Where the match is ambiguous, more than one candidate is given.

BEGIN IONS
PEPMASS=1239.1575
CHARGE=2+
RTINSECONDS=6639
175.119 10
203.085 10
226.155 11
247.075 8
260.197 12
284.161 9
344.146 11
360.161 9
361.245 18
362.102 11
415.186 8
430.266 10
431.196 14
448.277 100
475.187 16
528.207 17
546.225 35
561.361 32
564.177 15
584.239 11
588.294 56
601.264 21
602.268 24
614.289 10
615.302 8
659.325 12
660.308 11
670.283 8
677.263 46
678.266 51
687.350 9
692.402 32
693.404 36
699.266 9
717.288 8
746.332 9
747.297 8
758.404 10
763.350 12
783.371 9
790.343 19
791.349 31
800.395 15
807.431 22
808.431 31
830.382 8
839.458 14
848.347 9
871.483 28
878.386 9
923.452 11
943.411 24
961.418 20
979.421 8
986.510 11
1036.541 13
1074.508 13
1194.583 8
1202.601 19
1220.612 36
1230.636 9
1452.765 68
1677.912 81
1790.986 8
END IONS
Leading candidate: VMDNLNLPKPQQIDIAVPANMR
Conf.: probable, 90%
Competing matches: nothing close
Chemical formula: C107H181N31O32S2
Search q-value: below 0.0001
Source protein: Persulfide dioxygenase ETHE1, mitochondrial (Ethe1, Q9DCM0)
Precursor neutral mass: 2476.300 Da
Ion assignments: y1 175.12 | y5 588.29 | y7 758.40 | y8 871.48 | y9 986.51 | y13 1452.77 | y15 1677.91 | y15++ 839.46 | y16 1790.99 | b7 800.40 | b6-NH3 670.28 | b7-NH3 783.37 | p-NH3++ 1230.64

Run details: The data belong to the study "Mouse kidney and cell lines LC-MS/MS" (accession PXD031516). This one is from Mus musculus. The protein sample was treated with trypsin for digestion. Ion dissociation was performed by HCD.